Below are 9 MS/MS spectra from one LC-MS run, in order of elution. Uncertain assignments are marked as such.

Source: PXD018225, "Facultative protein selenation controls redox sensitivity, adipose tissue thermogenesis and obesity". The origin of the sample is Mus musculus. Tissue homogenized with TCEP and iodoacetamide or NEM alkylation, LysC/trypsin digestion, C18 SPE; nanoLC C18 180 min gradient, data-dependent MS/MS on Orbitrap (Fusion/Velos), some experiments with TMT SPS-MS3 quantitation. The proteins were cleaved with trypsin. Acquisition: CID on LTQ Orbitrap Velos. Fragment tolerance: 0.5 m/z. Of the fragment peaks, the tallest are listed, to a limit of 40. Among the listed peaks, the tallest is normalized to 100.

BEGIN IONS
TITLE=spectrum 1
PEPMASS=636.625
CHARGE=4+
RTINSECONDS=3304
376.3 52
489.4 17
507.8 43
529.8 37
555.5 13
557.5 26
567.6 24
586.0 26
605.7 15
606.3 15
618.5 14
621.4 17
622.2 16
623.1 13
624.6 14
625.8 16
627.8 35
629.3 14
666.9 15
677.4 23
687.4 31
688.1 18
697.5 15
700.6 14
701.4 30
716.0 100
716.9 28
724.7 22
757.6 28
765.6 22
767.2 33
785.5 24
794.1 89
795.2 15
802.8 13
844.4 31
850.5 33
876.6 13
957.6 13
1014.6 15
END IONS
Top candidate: [TMT6plex]-VNNSSLIGVGYTQT[Dehydrated]LRPGVK[TMT6plex]
Est. probability: 0.60
Alternative assignments: [TMT6plex]-VNNSSLIGVGYT[Dehydrated]QTLRPGVK[TMT6plex] (0.25)
Protein match: Non-selective voltage-gated ion channel VDAC2 (Vdac2, Q60930)
Fragment ions for the first candidate:
716.0  y11 2+
794.1  y13 2+
376.3  y1
529.8  y13 3+
850.5  y14 2+
844.4  b6
687.4  y10 2+
586.0  b10 2+
557.5  b3 or b9 2+
567.6  y14 3+
785.5  y5
765.6  y12 2+
1014.6  b8
629.3  y4
957.6  b7
555.5  y8 2+

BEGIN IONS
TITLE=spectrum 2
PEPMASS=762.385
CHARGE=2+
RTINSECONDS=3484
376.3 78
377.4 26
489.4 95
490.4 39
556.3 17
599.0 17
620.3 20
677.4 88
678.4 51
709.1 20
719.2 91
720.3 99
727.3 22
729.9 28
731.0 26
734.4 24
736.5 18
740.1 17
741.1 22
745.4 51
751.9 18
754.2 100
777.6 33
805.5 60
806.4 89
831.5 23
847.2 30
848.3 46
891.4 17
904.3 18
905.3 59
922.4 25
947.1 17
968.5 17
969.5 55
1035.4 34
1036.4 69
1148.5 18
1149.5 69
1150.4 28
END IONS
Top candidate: C[Nethylmaleimide]VNNYQGMLK[TMT6plex]
Est. probability: 0.99
Molecular formula: C63[13C]4H107N16[15N]O19S2
Protein match: TIP41-like protein (Tiprl, Q8BH58)
Order taken from the database: C1-V2
Fragment ions:
489.4  y2
719.2  b5
677.4  y4
376.3  y1
805.5  y5
678.4  y4 iso1
490.4  y2 iso1
1035.4  b8
847.2  b6
377.4  y1 iso1
620.3  y3
904.3  b7
1148.5  b9
968.5  y6
556.3  b4
599.0  y8 2+

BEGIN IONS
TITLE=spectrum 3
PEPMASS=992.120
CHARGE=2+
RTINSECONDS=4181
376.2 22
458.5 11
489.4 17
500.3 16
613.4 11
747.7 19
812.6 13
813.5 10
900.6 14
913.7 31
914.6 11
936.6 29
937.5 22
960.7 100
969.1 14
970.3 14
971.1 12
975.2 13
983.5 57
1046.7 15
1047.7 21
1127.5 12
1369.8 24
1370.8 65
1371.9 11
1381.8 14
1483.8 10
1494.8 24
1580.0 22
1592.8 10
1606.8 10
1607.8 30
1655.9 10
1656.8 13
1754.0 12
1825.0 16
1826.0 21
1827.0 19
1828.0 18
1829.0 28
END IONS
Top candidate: [TMT6plex]-NRLPPEFSPLIIK[TMT6plex] picked at isotope +1
Est. probability: 0.99
Molecular formula: C88[13C]8H158N20[15N]2O22
Protein match: Constitutive coactivator of PPAR-gamma-like protein 1 (FAM120A, Q6A0A9)
Order taken from the database: N1-R2, P4-E6, F7-S8, P9-I11
Fragment ions:
983.5  parent-NH3 2+
936.6  b6
1369.8  y10
376.2  y1
937.5  b6 iso1
747.7  b11 2+
489.4  y2
500.3  b2
1046.7  y7
812.6  y5
613.4  b3
1606.8  b12

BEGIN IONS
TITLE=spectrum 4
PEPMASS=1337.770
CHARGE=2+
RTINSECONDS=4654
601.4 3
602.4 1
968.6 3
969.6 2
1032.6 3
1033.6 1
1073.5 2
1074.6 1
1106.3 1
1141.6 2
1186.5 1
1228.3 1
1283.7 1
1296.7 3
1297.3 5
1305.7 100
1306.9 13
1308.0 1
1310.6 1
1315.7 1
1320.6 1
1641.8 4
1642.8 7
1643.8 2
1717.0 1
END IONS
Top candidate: [TMT6plex]-VAGM[Oxidation]AK[TMT6plex]PNMIISVNGDLVTIR picked at isotope +1
Est. probability: 0.60
Fragment ions:
1641.8  y15
601.4  y5
968.6  y9-H2O
1032.6  b6
1033.6  b6 iso1
602.4  y5 iso1

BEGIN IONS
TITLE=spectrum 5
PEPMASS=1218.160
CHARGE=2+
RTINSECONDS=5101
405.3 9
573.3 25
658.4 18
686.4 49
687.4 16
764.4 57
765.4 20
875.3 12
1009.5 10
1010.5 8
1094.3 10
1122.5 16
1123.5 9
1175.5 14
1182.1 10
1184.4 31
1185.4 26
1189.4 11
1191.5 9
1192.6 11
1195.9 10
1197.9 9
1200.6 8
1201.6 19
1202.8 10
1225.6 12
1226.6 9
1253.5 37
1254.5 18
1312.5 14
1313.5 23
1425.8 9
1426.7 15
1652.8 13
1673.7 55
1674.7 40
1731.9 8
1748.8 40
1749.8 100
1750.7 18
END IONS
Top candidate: [TMT6plex]-QTNLPPEISPGNLMVVQPDR picked at isotope +1
Est. probability: 0.90
Molecular formula: C103[13C]4H177N28[15N]O33S
Protein match: Phosphoinositide 3-kinase adapter protein 1 (Pik3ap1, Q9EQ32)
Order taken from the database: Q1-N3, P5-E7, P10-R20
Fragment ions:
686.4  b4
1748.8  y16
573.3  b3
658.4  a4
687.4  b4 iso1
1122.5  b8
1312.5  y12
1225.6  y11
1192.6  b9-NH3
1009.5  b7
1226.6  y11 iso1
1425.8  y13
1191.5  b9-H2O
1123.5  b8 iso1
1731.9  y16-NH3

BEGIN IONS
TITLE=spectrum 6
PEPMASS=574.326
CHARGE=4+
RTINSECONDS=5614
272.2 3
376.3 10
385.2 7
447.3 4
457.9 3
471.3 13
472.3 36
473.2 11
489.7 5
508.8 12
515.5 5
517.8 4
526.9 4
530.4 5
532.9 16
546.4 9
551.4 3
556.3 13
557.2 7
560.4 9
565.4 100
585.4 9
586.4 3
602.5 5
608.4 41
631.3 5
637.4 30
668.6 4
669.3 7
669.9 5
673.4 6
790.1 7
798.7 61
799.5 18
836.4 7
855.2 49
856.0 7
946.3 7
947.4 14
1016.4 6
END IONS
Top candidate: [TMT6plex]-IQPEGDAQRIEELLSLPR picked at isotope +1
Est. probability: 0.85
Molecular formula: C97[13C]4H170N27[15N]O32
Protein match: Complex I assembly factor TIMMDC1, mitochondrial (Timmdc1, Q8BUY5)
Order taken from the database: I1-Q2, P3-E12, P17-R18
Fragment ions:
798.7  b12 2+
855.2  b13 2+
608.4  y16 3+
472.3  y4
471.3  b2
473.2  y4 iso1
585.4  y5
385.2  y3
551.4  b3-NH3
272.2  y2
586.4  y5 iso1

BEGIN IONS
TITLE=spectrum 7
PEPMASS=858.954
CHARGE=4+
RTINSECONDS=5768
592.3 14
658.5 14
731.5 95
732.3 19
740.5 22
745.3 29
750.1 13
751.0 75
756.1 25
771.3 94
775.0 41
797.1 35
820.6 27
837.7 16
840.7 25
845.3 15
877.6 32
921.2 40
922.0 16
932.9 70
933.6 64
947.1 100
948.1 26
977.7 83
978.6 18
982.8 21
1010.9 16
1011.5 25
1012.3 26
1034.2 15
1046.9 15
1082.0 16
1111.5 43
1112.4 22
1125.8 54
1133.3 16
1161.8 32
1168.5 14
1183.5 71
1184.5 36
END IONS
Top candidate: [TMT6plex]-GYEN[Deamidated]GNFVGPTIISNVK[TMT6plex]PSMTC[Nethylmaleimide]YK[TMT6plex]
Est. probability: 0.65
Alternative assignments: [TMT6plex]-GYENGN[Deamidated]FVGPTIISNVK[TMT6plex]PSMTC[Nethylmaleimide]YK[TMT6plex] (0.15)
Fragment ions for the first candidate:
947.1  b16 2+
731.5  b12-H2O 2+
977.7  y12 2+
1183.5  y7
1125.8  b17 2+
1111.5  b8
775.0  y16 3+
921.2  y11 2+
1184.5  y7 iso1
797.1  b13 2+
1161.8  y16 2+
877.6  y10 2+
820.6  y9 2+
1012.3  b7
756.1  y15 3+
840.7  b14 2+
740.5  b12 2+
1112.4  b8 iso1
1133.3  y15 2+
1034.2  y13 2+
592.3  y7 2+
1168.5  b9

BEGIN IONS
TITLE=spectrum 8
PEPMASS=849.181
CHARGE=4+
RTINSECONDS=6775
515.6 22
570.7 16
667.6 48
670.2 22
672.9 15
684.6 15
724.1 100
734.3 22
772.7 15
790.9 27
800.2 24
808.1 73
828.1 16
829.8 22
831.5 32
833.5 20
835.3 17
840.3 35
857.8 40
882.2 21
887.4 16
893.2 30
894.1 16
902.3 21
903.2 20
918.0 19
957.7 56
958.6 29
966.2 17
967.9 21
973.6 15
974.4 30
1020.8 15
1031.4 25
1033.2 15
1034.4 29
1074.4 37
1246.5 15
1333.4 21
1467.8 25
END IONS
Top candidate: [TMT6plex]-FRLNFLSPELPAVAEFSTNETMGHS[Formyl]ADR
Est. probability: 0.70
Alternative assignments: [TMT6plex]-FRLNFLSPELPAVAEFSTNET[Formyl]MGHSADR (0.10)
Fragment ions for the first candidate:
724.1  b10 2+
808.1  b12 2+
957.7  b15 2+
667.6  b9 2+ or y12 2+
857.8  b13 2+
1074.4  b17 2+
974.4  y18 2+
893.2  b14 2+
1031.4  y9
670.2  y6
829.8  y23 3+
1333.4  y12
902.3  y8
772.7  b11 2+
1246.5  y11 or b20 2+

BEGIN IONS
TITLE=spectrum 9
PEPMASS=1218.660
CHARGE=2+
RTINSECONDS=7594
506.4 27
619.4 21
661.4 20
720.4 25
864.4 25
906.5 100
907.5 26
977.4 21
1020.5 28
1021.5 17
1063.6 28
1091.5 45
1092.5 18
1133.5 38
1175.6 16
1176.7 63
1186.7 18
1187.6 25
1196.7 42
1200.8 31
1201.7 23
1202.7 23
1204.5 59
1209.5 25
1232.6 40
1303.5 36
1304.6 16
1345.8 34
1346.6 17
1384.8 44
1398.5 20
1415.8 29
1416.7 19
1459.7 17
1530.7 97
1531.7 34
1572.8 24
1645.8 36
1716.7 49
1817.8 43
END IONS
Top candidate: [TMT6plex]-IYLTADNLVLNLQD[Dehydrated]ESFTR
Est. probability: 0.35
Alternative assignments: [TMT6plex]-IYLTADNLVLNLQDE[Dehydrated]SFTR (0.20); [TMT6plex]-IYLTADNLVLNLQDES[Dehydrated]FTR (0.20); [TMT6plex]-IYLTADNLVLNLQDESFT[Dehydrated]R (0.15)
Protein match: Prohibitin-2 (Phb2, O35129)
Fragment ions for the first candidate:
906.5  b6
1530.7  y13
1204.5  y10
1716.7  y15
1091.5  y9
1817.8  y16
1232.6  b9
1133.5  b8
1303.5  y11
1645.8  y14
1345.8  b10
1531.7  y13 iso1
1020.5  b7
506.4  b2
907.5  b6 iso1
864.4  y7
1187.6  y10-NH3
1209.5  parent-H2O 2+
720.4  b4
1572.8  b12
977.4  y8
619.4  b3
1416.7  y12
1092.5  y9 iso1
1021.5  b7 iso1
1346.6  b10 iso1
1459.7  b11
1304.6  y11 iso1